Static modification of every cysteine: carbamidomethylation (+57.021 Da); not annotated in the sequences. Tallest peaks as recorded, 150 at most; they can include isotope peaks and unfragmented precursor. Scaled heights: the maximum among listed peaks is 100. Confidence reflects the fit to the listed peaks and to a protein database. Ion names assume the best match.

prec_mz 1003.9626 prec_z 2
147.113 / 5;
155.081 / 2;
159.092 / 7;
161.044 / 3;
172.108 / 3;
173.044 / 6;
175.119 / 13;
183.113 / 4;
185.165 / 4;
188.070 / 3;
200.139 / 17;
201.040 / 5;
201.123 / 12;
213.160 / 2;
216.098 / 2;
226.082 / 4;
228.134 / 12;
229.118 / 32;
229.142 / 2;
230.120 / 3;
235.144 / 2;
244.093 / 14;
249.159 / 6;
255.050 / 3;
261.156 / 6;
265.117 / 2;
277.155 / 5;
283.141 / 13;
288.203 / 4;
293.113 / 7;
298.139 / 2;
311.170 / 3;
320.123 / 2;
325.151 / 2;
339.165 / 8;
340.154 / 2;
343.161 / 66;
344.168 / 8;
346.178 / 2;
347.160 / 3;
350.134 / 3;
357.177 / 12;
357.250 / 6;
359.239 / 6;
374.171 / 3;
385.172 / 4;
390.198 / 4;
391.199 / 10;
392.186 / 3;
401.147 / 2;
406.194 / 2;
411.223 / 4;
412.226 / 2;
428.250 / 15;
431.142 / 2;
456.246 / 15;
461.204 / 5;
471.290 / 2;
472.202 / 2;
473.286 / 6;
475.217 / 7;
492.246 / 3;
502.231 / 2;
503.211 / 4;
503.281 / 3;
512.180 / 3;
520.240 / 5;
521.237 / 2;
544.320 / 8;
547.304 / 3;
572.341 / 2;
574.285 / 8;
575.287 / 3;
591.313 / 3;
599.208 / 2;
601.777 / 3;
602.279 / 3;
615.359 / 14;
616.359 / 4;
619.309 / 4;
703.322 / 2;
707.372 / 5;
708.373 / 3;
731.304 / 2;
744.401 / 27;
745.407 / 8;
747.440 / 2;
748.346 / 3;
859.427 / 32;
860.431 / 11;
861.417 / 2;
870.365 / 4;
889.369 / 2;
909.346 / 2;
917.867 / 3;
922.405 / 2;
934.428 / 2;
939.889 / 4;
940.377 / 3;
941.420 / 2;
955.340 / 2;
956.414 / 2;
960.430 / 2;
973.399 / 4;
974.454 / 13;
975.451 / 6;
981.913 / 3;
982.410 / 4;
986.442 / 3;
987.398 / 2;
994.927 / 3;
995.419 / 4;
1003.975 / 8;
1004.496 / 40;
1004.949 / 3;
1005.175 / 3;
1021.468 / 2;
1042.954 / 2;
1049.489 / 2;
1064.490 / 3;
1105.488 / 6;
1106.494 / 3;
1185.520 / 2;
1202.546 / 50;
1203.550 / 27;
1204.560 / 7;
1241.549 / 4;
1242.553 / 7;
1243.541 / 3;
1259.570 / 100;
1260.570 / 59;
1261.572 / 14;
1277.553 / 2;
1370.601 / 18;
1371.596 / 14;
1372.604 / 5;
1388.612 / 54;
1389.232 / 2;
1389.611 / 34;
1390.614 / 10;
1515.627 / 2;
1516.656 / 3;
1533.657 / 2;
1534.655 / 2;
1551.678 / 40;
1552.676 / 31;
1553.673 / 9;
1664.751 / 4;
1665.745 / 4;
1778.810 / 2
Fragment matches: 175.119 y1, 288.203 y2, 359.239 y3, 473.286 y4, 544.320 y5, 615.359 y6, 744.401 y7, 859.427 y8, 974.454 y9, 1105.488 y10, 1202.546 y11, 601.777 y11²⁺, 1259.570 y12, 1388.612 y13, 1551.678 y14, 1664.751 y15, 1778.810 y16, 229.118 b2, 343.161 b3, 456.246 b4, 619.309 b5, 748.346 b6, 1185.520 y11-NH3, 1241.549 y12-H2O, 1242.553 y12-NH3, 1370.601 y13-H2O, 1533.657 y14-H2O, 325.151 b3-H2O, 602.279 b5-NH3, 201.123 a2, 428.250 a4, 591.313 a5, 155.081 GP internal, 200.139 NL-CO internal, 216.098 EN-CO internal, 226.082 EN-H2O internal, 228.134 NL internal, 244.093 EN internal, 249.159 LY-CO internal, 265.117 YE-CO internal, 277.155 LY internal, 293.113 YE internal, 339.165 ENL-H2O internal, 350.134 YEG internal, 357.177 ENL internal, 391.199 NLY internal, 401.147 GPMD internal, 431.142 DDEA internal, 520.240 ENLY internal, 230.120 b2 13C, 344.168 b3 13C, 616.359 y6 13C, 745.407 y7 13C, 860.431 y8 13C, 975.451 y9 13C, 1106.494 y10 13C, 1203.550 y11 13C, 1204.560 y11 13C2, 1260.570 y12 13C, 1261.572 y12 13C2, 1371.596 y13-H2O 13C, 1372.604 y13-H2O 13C2, 1389.611 y13 13C, 1390.614 y13 13C2, 1534.655 y14-H2O 13C, 1552.676 y14 13C, 1553.673 y14 13C2, 1665.745 y15 13C
Candidate sequences:
* VENLYEGPMDDEAANAIR (confidence 0.99)
Chemical formula: C84H131N23O32S | Calculated monoisotopic mass: 2005.9051 Da | Intensity explained: 75% | Cleavages seen: 16 of 17 | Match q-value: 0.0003 | Species: Plasmodium falciparum | Stretches of unproven order: V1-E2

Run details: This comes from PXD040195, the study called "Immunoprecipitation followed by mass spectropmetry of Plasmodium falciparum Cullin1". Taxonomy: Plasmodium falciparum 3D7. Sample conditions: material: parasite lysate (asexual erythrocytic stages); genotype: GFP-expressing control; treatment: GFP-Trap immunoprecipitation; time: asynchronous culture; medium: RPMI 1640-albumax with human erythrocytes; extract: GFP-Trap eluate, in-gel tryptic digest. For digestion, trypsin was used. Fragment spectra were generated by HCD and measured on Q Exactive HF.